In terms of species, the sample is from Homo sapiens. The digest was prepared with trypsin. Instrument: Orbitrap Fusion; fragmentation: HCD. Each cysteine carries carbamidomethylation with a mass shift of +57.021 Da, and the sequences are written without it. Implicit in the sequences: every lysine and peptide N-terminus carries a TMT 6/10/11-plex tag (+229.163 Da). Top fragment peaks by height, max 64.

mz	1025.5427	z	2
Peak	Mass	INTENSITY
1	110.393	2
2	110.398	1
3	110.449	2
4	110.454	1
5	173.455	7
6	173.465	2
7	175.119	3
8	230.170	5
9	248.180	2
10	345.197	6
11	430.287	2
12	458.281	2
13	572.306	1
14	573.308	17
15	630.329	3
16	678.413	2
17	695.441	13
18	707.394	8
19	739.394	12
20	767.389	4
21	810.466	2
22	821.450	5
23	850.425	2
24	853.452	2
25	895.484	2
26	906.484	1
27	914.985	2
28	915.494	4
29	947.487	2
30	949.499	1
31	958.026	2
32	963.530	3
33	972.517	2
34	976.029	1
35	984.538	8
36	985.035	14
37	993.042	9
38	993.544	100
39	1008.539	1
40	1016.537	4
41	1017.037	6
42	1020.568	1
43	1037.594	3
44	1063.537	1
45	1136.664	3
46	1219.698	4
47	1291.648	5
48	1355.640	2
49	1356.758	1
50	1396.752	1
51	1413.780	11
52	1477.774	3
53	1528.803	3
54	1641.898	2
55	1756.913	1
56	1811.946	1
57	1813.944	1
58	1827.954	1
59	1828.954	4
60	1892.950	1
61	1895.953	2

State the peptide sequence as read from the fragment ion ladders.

The neutral mass is 2049.071 Da for the 2+ precursor at m/z 1025.5427.

Here is the y series, read from the C-terminus and starting from water plus a proton (19.018):
y1 175.119: +156.101 = R
y3 695.441: +520.322 = possibly K(+229.16) + Y
y4 810.466: +115.025 = D
y6 1037.594: +227.128 = possibly A + R, or L/I + N, or Q + V
y7 1136.664: +99.070 = V
y? 1477.774: +341.110 = unidentified residues
What is left from the last y ion to MH+: 572.30 = unidentified residues

Beginning at a proton (1.007), read the b ions from the N-terminus:
b1 345.197: +344.190 = D with the terminal +229.16
b2 458.281: +113.084 = L/I
b3 573.308: +115.027 = D
b4 630.329: +57.021 = G
b5 767.389: +137.060 = H
b? 1355.640: +588.251 = unidentified residues
Last b ion to whole peptide (MH+, less water): 676.43 = unidentified residues

b 767.389 plus y 1136.664 differs from the neutral mass plus two protons by 147.03 = M(+15.99)

Putting the steps together: DLDGHM[+15.9949]V[227.128]D[520.322]R. This is not a full sequence. L stands for leucine or isoleucine, which have the same mass.

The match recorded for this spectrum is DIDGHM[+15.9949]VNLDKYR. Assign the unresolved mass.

NL weighs 227.127, for the gap of 227.128.
K[+229.1629]Y weighs 520.321, for the gap of 520.322.
Calculated mass 2049.072 Da; observed 2049.071 Da.

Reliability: confident, 99%
Fragment matches: 175.12 is y_1, 695.44 is y_3, 810.47 is y_4, 1037.59 is y_6, 1136.66 is y_7, 1477.77 is y_10, 739.39 is y_10^2+, 853.45 is y_12^2+, 345.20 is b_1, 458.28 is b_2, 573.31 is b_3, 630.33 is b_4, 767.39 is b_5, 1355.64 is b_10, 678.41 is y_3-17, 1020.57 is y_6-17, 1219.70 is y_8-64, 1356.76 is y_9-64, 1413.78 is y_10-64, 707.39 is y_10-64^2+, 1528.80 is y_11-64, 1641.90 is y_12-64, 821.45 is y_12-64^2+, 850.43 is b_6-64, 949.50 is b_7-64, 1063.54 is b_8-64, 1291.65 is b_10-64, 430.29 is a_2, 993.54 is precursor-64^2+, 1016.54 is precursor-18^2+, 1017.04 is precursor-17^2+, 230.17 is intact tag